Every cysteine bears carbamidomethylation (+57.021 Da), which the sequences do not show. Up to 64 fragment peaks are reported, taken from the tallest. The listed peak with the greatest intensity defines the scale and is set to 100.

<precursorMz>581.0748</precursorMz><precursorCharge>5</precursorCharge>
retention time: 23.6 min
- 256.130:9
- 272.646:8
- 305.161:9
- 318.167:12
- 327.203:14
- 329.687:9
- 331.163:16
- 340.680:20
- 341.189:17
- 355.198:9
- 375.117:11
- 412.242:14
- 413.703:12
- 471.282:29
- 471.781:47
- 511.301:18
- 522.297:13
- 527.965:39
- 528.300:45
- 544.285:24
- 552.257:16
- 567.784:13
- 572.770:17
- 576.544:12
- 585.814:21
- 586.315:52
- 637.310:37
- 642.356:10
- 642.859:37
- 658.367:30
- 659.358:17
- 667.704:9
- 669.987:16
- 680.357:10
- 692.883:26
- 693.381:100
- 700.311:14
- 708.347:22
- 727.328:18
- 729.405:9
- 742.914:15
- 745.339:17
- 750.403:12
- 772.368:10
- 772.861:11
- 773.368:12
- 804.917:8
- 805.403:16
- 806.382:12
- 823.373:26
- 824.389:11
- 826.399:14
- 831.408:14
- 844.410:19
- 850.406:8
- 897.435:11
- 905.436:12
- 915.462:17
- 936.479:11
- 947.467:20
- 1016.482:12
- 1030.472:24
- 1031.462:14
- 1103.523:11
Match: FREFGADADLVHPDEVSGDDAFVAHGK (0.90)
Modified residues: none | Monoisotopic mass: 2900.3365 Da | Error: +0.4 ppm | Matched intensity: 20% | Cleavages seen: 10 of 26 | Species: Myxococcus xanthus | Precursor neutral mass: 2900.338 Da | Order not fixed by the main ion series: F1-G5, D9-V16, G18-D20, V23-A24, H25-K27
Ion assignments: 329.687: y6²⁺; 341.189: y3; 375.117: internal SGDD; 511.301: y5; 552.257: y11²⁺; 637.310: b5; 658.367: y6; 669.987: y19³⁺; 680.357: a6; 708.347: b6; 729.405: y7; 823.373: b7; 1016.482: y10; 1103.523: y11

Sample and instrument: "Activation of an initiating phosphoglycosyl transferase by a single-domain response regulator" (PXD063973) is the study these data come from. Sample organism: Myxococcus xanthus DK 1622. Proteolysis: trypsin. For these measurements the instrument was Orbitrap Exploris 480 and fragmentation was done by HCD.